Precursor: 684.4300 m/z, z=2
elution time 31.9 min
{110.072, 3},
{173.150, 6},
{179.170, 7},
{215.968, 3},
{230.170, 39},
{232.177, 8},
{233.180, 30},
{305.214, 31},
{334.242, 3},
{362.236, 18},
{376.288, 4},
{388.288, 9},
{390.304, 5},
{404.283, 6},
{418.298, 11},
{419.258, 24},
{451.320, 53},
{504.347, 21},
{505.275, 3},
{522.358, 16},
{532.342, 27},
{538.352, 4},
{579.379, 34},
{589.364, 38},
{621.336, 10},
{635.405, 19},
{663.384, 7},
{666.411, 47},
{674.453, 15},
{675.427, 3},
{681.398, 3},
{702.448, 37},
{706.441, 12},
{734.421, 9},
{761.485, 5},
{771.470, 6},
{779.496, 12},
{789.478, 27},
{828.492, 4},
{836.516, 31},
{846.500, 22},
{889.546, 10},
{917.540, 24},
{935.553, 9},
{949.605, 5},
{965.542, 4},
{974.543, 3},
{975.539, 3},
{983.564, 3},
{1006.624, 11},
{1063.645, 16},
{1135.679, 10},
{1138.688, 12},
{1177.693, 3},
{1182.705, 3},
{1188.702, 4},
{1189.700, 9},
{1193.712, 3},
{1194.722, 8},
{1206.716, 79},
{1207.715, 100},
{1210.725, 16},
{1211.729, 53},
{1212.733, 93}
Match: (tmtpro)-GGLGLSGAK(tmtpro)
P(correct): 0.99
Not ruled out: none in contention
Modified residues: a TMTpro tag on the N-terminus and a TMTpro tag on K9; Chemical formula: C48[13C]14H108N12[15N]4O17; Calculated mass: 1366.8429 Da; Cleavages seen: 8 of 8; Source protein: Cytochrome b-c1 complex subunit 2, mitochondrial (UQCRC2, P22695); Residues: 242-250; Taxon: Homo sapiens; Precursor neutral mass: 1366.845 Da; Order not fixed by the main ion series: none
Peak labels:
  451.320 y1
  522.358 y2
  579.379 y3
  666.411 y4
  779.496 y5
  836.516 y6
  949.605 y7
  1006.624 y8
  362.236 b1
  419.258 b2
  532.342 b3
  589.364 b4
  702.448 b5
  789.478 b6
  846.500 b7
  917.540 b8
  761.485 y5-18
  771.470 b6-18
  828.492 b7-18
  334.242 a1
  504.347 a3
  674.453 a5
  889.546 a8
  675.427 precursor-18^2
  305.214 tag ion

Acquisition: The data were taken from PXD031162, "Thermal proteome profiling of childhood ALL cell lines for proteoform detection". The material is from Homo sapiens. Experimental condition: material: cells; health: childhood B cell precursor acute lymphoblastic leukemia; extract: soluble protein after heat treatment; fraction: 56. Proteolytic enzyme: trypsin. Setup: Q Exactive HF, HCD.